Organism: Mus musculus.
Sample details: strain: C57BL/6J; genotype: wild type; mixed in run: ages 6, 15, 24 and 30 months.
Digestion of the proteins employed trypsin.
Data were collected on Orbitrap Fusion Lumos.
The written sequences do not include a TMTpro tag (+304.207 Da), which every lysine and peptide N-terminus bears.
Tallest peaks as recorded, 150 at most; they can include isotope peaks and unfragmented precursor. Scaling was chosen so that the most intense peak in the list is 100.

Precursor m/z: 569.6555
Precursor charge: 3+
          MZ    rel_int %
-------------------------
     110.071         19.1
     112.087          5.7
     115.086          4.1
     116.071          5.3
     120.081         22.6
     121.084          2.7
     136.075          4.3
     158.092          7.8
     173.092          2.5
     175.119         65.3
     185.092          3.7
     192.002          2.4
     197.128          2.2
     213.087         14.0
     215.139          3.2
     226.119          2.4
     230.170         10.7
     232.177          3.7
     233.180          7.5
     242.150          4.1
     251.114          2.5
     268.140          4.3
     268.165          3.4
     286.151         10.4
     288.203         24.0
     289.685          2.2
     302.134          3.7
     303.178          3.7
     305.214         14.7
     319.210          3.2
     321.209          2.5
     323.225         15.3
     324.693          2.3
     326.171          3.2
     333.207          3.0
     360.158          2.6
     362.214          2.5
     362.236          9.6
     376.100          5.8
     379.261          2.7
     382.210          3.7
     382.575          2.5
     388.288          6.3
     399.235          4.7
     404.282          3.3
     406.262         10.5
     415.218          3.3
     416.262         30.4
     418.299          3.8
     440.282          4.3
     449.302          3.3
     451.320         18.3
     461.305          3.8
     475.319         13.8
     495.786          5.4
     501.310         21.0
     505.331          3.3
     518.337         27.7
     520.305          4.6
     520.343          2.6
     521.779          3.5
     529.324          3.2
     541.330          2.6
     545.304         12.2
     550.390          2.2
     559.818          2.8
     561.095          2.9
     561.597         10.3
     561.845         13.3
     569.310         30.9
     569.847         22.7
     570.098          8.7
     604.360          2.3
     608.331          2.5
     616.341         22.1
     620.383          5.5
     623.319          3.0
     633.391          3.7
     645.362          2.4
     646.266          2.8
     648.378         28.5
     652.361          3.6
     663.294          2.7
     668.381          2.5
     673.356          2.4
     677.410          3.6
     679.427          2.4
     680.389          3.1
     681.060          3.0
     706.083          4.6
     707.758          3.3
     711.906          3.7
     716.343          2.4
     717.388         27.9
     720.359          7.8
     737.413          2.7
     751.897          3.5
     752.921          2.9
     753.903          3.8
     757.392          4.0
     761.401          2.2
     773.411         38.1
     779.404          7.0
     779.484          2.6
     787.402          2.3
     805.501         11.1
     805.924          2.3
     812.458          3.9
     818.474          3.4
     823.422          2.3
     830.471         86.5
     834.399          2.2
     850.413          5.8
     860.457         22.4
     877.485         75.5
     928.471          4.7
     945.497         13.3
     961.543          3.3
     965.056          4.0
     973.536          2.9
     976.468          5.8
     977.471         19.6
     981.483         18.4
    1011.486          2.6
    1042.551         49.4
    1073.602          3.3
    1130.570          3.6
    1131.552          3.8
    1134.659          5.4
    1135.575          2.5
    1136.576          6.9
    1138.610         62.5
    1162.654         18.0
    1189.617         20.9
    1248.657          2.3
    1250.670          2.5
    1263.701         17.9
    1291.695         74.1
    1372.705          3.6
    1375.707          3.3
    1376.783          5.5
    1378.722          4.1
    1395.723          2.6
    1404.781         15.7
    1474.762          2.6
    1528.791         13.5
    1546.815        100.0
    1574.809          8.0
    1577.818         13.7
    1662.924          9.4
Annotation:
175.119: y1 +R
303.178: y2 +Q
416.262: y3 +L
545.304: y4 +E
616.341: y5 +A
717.388: y6 +T
830.471: y7 +L
945.497: y8 +D
1042.551: y9 +P
521.779: y9^2
1189.617: y10 +F
362.236: b1 +G
518.337: b2 +R
333.207: b3^2 +F
877.485: b5 +PD
495.786: b6^2 +L
1162.654: b8 +TA
1291.695: b9 +E
1404.781: b10 +L
158.092: y1-17
286.151: y2-17
399.235: y3-17
812.458: y7-18
928.471: y8-17
501.310: b2-17
648.378: b3-17
324.693: b3-17^2
860.457: b5-17
973.536: b6-17
1073.602: b7-18
1134.659: a8
1263.701: a9
1376.783: a10
173.092: internal-TA
185.092: internal-PD-28
197.128: internal-LT-18
213.087: internal-PD
215.139: internal-LT
242.150: internal-LQ
302.134: internal-TAE
326.171: internal-PDL
360.158: internal-FPD
415.218: internal-LTAE
112.087: immonium R-17
120.081: immonium F
305.214: whole tag
121.084: immonium F M+1
Leading candidate: GRFPDLTAELQR
Chance of being right: 99%
Molecular formula: C69[13C]7H124N20[15N]2O22; Calculated mass: 1705.9436 Da; Order not fixed by the main ion series: none